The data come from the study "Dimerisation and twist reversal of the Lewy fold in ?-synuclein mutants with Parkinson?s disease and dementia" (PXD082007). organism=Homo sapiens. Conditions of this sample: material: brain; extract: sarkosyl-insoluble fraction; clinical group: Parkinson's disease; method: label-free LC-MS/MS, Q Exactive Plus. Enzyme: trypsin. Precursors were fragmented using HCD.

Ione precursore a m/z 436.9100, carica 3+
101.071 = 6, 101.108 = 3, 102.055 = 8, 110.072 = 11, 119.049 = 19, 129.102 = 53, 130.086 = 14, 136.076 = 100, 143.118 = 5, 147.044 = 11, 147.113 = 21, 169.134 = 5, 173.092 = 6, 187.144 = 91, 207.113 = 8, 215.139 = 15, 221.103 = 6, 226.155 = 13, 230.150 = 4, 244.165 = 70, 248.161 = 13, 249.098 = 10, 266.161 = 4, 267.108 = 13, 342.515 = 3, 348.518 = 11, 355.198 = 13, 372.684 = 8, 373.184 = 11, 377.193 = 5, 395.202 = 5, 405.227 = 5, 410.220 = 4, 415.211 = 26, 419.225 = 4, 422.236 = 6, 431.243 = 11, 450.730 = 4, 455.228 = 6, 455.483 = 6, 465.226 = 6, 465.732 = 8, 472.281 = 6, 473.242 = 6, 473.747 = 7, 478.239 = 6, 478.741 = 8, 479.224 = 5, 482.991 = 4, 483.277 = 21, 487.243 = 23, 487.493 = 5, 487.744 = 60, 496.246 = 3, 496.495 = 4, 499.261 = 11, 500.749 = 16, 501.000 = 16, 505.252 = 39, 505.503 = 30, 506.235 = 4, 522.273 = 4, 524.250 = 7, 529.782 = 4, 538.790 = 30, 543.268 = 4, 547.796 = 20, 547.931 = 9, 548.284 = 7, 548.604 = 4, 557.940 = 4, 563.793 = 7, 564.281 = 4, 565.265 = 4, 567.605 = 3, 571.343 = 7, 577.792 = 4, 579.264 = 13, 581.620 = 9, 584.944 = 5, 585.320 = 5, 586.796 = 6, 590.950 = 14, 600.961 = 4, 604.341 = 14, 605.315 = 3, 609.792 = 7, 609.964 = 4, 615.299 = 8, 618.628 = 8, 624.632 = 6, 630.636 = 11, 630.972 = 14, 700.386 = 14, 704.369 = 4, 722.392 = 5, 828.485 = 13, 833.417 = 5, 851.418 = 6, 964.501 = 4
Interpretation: TLEHKEVVEPK
Conf.: 0.99
Mods: none
Theoretical neutral mass: 1307.7085 Da
Precursor error: -0.3 ppm
Share of listed intensity explained: 37%
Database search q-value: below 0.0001
Peak labels:
- a2, 187.144
- y2, 244.165
- y1-H2O, 129.102
- y9-H2O²⁺, 538.790
- y8²⁺, 483.277
- y1, 147.113
- y9²⁺, 547.796
- b2, 215.139
- y10²⁺, 604.341
- y6, 700.386
- y1-NH3, 130.086
- y7, 828.485
- y3-H2O, 355.198
- y2-H2O, 226.155
- immonium H, 110.072
- immonium E, 102.055
- y5, 571.343
- y4, 472.281
- int(EHK-H2O), 377.193
- int(EHK), 395.202
- b7²⁺, 419.225
- b7-H2O²⁺, 410.220
- immonium K, 101.108